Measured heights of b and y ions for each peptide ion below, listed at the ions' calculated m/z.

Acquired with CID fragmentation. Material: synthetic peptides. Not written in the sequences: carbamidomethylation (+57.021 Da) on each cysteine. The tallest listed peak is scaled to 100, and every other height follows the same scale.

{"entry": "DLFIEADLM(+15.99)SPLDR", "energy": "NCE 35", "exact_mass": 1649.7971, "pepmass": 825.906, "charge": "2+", "data": {"290.1459": [4.0, "y2"], "376.1867": [20.0, "b3"], "489.2708": [13.0, "b4"], "500.2827": [46.0, "y4"], "517.2527": [2.0, "y9^2"], "581.7740": [2.0, "y10^2"], "587.3148": [100.0, "y5"], "618.3134": [18.0, "b5"], "638.3161": [21.0, "y11^2"], "689.3505": [26.0, "b6"], "711.8503": [21.0, "y12^2"], "734.3502": [44.0, "y6"], "768.3923": [4.0, "y13^2"], "804.3774": [26.0, "b7"], "847.4342": [22.0, "y7"], "917.4615": [33.0, "b8"], "962.4612": [45.0, "y8"], "1033.4983": [50.0, "y9"], "1064.4968": [77.0, "b9"], "1151.5289": [36.0, "b10"], "1162.5409": [58.0, "y10"], "1248.5817": [2.0, "b11"], "1275.6249": [16.0, "y11"], "1361.6658": [7.0, "b12"], "1476.6926": [9.0, "b13"]}}

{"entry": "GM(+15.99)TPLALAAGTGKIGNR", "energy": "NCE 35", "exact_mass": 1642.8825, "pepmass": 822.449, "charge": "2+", "data": {"306.1118": [2.0, "b3"], "346.1833": [10.0, "y3"], "401.7301": [2.0, "y8^2"], "437.2487": [1.0, "y9^2"], "459.2674": [11.0, "y4"], "472.7672": [2.0, "y10^2"], "516.2487": [1.0, "b5"], "564.8278": [6.0, "y12^2"], "587.2858": [8.0, "b6"], "593.3184": [1.0, "b13^2"], "621.3699": [2.0, "y13^2"], "644.3839": [17.0, "y6"], "649.8605": [1.0, "b14^2"], "669.8962": [100.0, "y14^2"], "678.3712": [3.0, "b15^2"], "700.3698": [5.0, "b7"], "720.4201": [34.0, "y15^2"], "735.3927": [4.0, "b16^2"], "745.4315": [10.0, "y7"], "771.4069": [8.0, "b8"], "802.4530": [46.0, "y8"], "842.4440": [3.0, "b9"], "873.4901": [42.0, "y9"], "899.4655": [3.0, "b10"], "944.5272": [62.0, "y10"], "1000.5132": [3.0, "b11"], "1057.6113": [34.0, "y11"], "1128.6484": [18.0, "y12"], "1185.6296": [4.0, "b13"], "1241.7324": [2.0, "y13"], "1298.7137": [9.0, "b14"], "1338.7852": [13.0, "y14"], "1355.7351": [1.0, "b15"], "1469.7781": [4.0, "b16"]}}

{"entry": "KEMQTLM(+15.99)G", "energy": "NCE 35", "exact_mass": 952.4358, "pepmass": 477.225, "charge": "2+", "data": {"223.0747": [40.0, "y2"], "258.1448": [3.0, "b2"], "336.1588": [10.0, "y3"], "366.1915": [4.0, "b6^2"], "389.1853": [13.0, "b3"], "437.2065": [28.0, "y4"], "439.7092": [100.0, "b7^2"], "517.2439": [23.0, "b4"], "565.2650": [9.0, "y5"], "618.2916": [9.0, "b5"], "696.3055": [5.0, "y6"], "731.3756": [60.0, "b6"]}}

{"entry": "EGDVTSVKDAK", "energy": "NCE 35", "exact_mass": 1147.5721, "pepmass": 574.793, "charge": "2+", "data": {"218.1499": [68.0, "y2"], "302.0983": [6.0, "b3"], "333.1768": [6.0, "y3"], "374.7136": [2.0, "y7^2"], "401.1667": [4.0, "b4"], "424.2478": [23.0, "y8^2"], "461.2718": [13.0, "y4"], "466.2220": [3.0, "b9^2"], "481.7613": [11.0, "y9^2"], "501.7405": [3.0, "b10^2"], "502.2144": [10.0, "b5"], "510.2720": [45.0, "y10^2"], "560.3402": [15.0, "y5"], "647.3723": [26.0, "y6"], "688.3148": [1.0, "b7"], "748.4199": [56.0, "y7"], "847.4883": [10.0, "y8"], "931.4367": [100.0, "b9"], "962.5153": [3.0, "y9"], "1002.4738": [10.0, "b10"]}}

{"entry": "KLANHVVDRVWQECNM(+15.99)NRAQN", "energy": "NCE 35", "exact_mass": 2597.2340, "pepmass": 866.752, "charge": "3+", "data": {"381.7347": [7.1, "b7^2"], "427.2664": [7.1, "b4"], "517.2987": [7.1, "b9^2"], "564.3253": [21.4, "b5"], "566.8329": [7.1, "b10^2"], "602.3005": [14.3, "y5"], "659.8726": [28.6, "b11^2"], "663.3937": [35.7, "b6"], "723.9019": [28.6, "b12^2"], "733.7986": [14.3, "y11^2"], "749.3359": [14.3, "y6"], "762.4621": [28.6, "b7"], "783.3328": [14.3, "y12^2"], "788.4232": [57.1, "b13^2"], "877.4890": [42.9, "b8"], "918.8969": [14.3, "y14^2"], "925.4600": [14.3, "b15^2"], "968.4310": [100.0, "y15^2"], "998.9777": [7.1, "b16^2"], "1017.9653": [78.6, "y16^2"], "1023.4095": [21.4, "y8"], "1055.9991": [7.1, "b17^2"], "1086.4948": [64.3, "y17^2"], "1134.0497": [7.1, "b18^2"], "1143.5162": [28.6, "y18^2"], "1152.4520": [21.4, "y9"], "1169.5682": [21.4, "b19^2"], "1179.0348": [57.1, "y19^2"], "1233.5975": [14.3, "b20^2"], "1235.5768": [35.7, "y20^2"]}}

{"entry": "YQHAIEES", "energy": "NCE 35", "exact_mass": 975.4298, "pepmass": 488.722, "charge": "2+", "data": {"235.0925": [10.0, "y2"], "292.1292": [4.0, "b2"], "364.1351": [13.0, "y3"], "371.6796": [5.0, "b6^2"], "429.1881": [4.0, "b3"], "436.2009": [100.0, "b7^2"], "477.2191": [3.0, "y4"], "500.2252": [5.0, "b4"], "548.2562": [1.0, "y5"], "613.3093": [48.0, "b5"], "685.3151": [5.0, "y6"], "742.3519": [43.0, "b6"], "871.3945": [24.0, "b7"]}}

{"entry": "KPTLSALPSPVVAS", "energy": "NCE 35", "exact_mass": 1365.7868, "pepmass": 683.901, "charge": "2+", "data": {"276.1554": [3.0, "y3"], "440.2867": [6.0, "b4"], "472.2766": [9.0, "y5"], "496.7924": [3.0, "b10^2"], "527.3188": [4.0, "b5"], "546.3266": [13.0, "b11^2"], "559.3086": [3.0, "y6"], "595.8608": [70.0, "b12^2"], "598.3559": [19.0, "b6"], "631.3793": [100.0, "b13^2"], "656.3614": [35.0, "y7"], "711.4399": [62.0, "b7"], "769.4454": [7.0, "y8"], "808.4927": [2.0, "b8"], "840.4825": [1.0, "y9"], "895.5247": [16.0, "b9"], "927.5146": [3.0, "y10"], "1091.6459": [24.0, "b11"], "1141.6464": [1.0, "y12"], "1190.7144": [12.0, "b12"]}}

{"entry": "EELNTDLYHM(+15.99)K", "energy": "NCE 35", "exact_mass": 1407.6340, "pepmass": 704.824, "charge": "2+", "data": {"259.0925": [14.3, "b2"], "294.1482": [35.7, "y2"], "354.1809": [14.3, "y5^2"], "431.2071": [42.8, "y3"], "519.2397": [21.4, "y8^2"], "558.2538": [14.3, "b9^2"], "575.7817": [100.0, "y9^2"], "594.2704": [50.0, "y4"], "631.7715": [7.1, "b10^2"], "640.3030": [35.7, "y10^2"], "822.3815": [42.8, "y6"], "923.4291": [50.0, "y7"], "978.4415": [14.3, "b8"], "1037.4720": [42.8, "y8"], "1115.5004": [28.6, "b9"], "1150.5562": [14.3, "y9"], "1262.5358": [7.1, "b10"]}}

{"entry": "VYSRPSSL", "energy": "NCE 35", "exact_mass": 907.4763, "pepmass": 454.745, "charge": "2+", "data": {"132.1019": [7.9, "y1"], "219.1339": [64.5, "y2"], "302.1661": [5.3, "b5^2"], "306.1660": [52.6, "y3"], "323.6796": [5.3, "y6^2"], "345.6821": [7.9, "b6^2"], "350.1711": [2.6, "b3"], "389.1981": [47.4, "b7^2"], "405.2112": [13.2, "y7^2"], "603.3250": [100.0, "b5"], "690.3569": [68.4, "b6"], "777.3890": [48.7, "b7"]}}

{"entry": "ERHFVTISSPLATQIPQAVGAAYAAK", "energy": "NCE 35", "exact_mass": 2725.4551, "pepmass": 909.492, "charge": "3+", "data": {"297.6659": [1.0, "y6^2"], "423.2099": [1.0, "b3"], "452.2504": [2.0, "y4"], "523.7851": [12.0, "y11^2"], "529.2749": [1.0, "b9^2"], "570.2783": [2.0, "b4"], "577.8013": [3.0, "b10^2"], "580.3271": [3.0, "y12^2"], "594.3246": [1.0, "y6"], "634.3433": [4.0, "b11^2"], "644.3564": [2.0, "y13^2"], "651.3461": [7.0, "y7"], "669.3467": [7.0, "b5"], "694.8802": [1.0, "y14^2"], "720.3857": [10.0, "b13^2"], "730.3988": [2.0, "y15^2"], "750.4145": [7.0, "y8"], "770.3944": [5.0, "b6"], "784.4150": [35.0, "b14^2"], "821.4516": [5.0, "y9"], "835.4672": [10.0, "y17^2"], "840.9570": [100.0, "b15^2"], "878.9832": [3.0, "y18^2"], "883.4785": [7.0, "b7"], "889.4834": [4.0, "b16^2"], "949.5101": [3.0, "y10"], "953.5127": [5.0, "b17^2"], "970.5105": [3.0, "b8"], "979.0413": [2.0, "y20^2"], "989.0312": [5.0, "b18^2"], "1029.5652": [6.0, "y21^2"], "1038.5654": [16.0, "b19^2"], "1046.5629": [93.0, "y11"], "1057.5425": [7.0, "b9"], "1067.0762": [4.0, "b20^2"], "1079.0994": [1.0, "y22^2"], "1102.5947": [4.0, "b21^2"], "1138.1133": [4.0, "b22^2"], "1152.6335": [2.0, "y23^2"], "1154.5953": [1.0, "b10"], "1159.6470": [14.0, "y12"], "1219.6450": [3.0, "b23^2"], "1221.1630": [1.0, "y24^2"], "1255.1636": [4.0, "b24^2"], "1267.6793": [2.0, "b11"], "1287.7056": [4.0, "y13"], "1290.6821": [6.0, "b25^2"], "1338.7164": [3.0, "b12"], "1388.7533": [3.0, "y14"], "1459.7904": [2.0, "y15"], "1567.8228": [1.0, "b14"], "1680.9067": [8.0, "b15"]}}

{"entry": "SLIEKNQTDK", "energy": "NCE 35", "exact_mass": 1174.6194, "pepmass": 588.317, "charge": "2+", "data": {"201.1234": [15.0, "b2"], "262.1397": [5.0, "y2"], "314.2074": [9.0, "b3"], "363.1874": [8.0, "y3"], "367.1956": [3.0, "y6^2"], "407.2269": [2.0, "b7^2"], "431.7169": [6.0, "y7^2"], "443.2500": [8.0, "b4"], "457.7507": [2.0, "b8^2"], "488.2589": [100.0, "y8^2"], "491.2460": [5.0, "y4"], "515.2642": [3.0, "b9^2"], "544.8010": [11.0, "y9^2"], "571.3450": [19.0, "b5"], "605.2889": [29.0, "y5"], "685.3879": [5.0, "b6"], "733.3839": [42.0, "y6"], "813.4465": [7.0, "b7"], "862.4265": [62.0, "y7"], "914.4942": [4.0, "b8"], "975.5106": [28.0, "y8"], "1029.5211": [17.0, "b9"]}}

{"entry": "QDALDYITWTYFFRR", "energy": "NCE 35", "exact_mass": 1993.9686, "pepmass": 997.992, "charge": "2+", "data": {"726.8748": [100.0, "y10^2"], "784.3882": [5.4, "y11^2"], "788.4202": [1.1, "y5"], "876.4489": [97.9, "y13^2"], "889.4679": [1.1, "y6"], "910.9358": [1.1, "b14^2"], "933.9623": [2.1, "y14^2"], "1176.5948": [1.1, "y8"], "1452.7423": [3.2, "y10"], "1820.8643": [1.1, "b14"]}}

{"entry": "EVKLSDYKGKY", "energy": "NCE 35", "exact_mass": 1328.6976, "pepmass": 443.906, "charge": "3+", "data": {"182.0812": [1.0, "y1"], "329.6816": [100.0, "y5^2"], "367.1976": [4.0, "y3"], "430.7111": [2.0, "y7^2"], "487.2531": [2.0, "y8^2"], "495.2926": [3.0, "y4"], "551.3006": [2.0, "y9^2"], "574.8192": [6.0, "b10^2"], "672.3563": [7.0, "b6"]}}